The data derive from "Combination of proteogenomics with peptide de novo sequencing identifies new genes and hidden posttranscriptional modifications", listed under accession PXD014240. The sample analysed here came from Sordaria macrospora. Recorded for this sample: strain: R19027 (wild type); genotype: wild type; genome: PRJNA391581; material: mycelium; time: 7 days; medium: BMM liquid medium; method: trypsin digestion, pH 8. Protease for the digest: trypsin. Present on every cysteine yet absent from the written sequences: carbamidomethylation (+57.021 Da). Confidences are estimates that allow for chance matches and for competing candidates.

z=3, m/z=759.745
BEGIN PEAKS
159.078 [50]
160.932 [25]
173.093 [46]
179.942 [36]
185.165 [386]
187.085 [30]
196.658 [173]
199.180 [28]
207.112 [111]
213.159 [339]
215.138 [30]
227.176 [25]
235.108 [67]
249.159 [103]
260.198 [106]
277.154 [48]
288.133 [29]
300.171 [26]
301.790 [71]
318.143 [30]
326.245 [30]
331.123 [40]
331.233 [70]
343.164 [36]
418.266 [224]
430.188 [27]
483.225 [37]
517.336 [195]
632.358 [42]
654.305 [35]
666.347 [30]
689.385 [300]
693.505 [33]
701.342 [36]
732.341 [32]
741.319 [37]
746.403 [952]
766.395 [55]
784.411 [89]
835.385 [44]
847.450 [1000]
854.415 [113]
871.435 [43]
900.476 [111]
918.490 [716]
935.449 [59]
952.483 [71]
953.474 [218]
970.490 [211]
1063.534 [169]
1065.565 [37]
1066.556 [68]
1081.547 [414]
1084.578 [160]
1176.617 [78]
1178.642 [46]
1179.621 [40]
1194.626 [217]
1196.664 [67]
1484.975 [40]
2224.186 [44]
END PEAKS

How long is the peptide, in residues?
Peptide length = 22 residues.

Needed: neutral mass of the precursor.
The value is 2276.213 Da, the product of (m/z − 1.00728) and 3.

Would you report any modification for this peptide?
Modifications to report: none.

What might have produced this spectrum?
LVLNDGATWLLYATGGDVSAIK - 99%

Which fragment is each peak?
y2 +IK 260.198 | y3 +A 331.233 | y4 +S 418.266 | y5 +V 517.336 | y6 +D 632.358 | y7 +G 689.385 | y8 +G 746.403 | y9 +T 847.450 | y10 +A 918.490 | y11 +Y 1081.547 | y12 +L 1194.626 | b2 +LV 213.159 | b3 +L 326.245 | b8 784.411 | b9 +W 970.490 | b11 +LL 1196.664 | y10-H2O 900.476 | y11-H2O 1063.534 | y12-H2O 1176.617 | b7-NH3 666.347 | b8-H2O 766.395 | b9-H2O 952.483 | b9-NH3 953.474 | b10-H2O 1065.565 | b10-NH3 1066.556 | b11-H2O 1178.642 | b11-NH3 1179.621 | a2 185.165 | internal TG 159.078 | internal AT 173.093 | internal LL-CO 199.180 | internal YA-CO 207.112 | internal LL 227.176 | internal YA 235.108 | internal LY-CO 249.159 | internal LY 277.154 | internal TW 288.133 | internal WL 300.171 | internal TGGD 331.123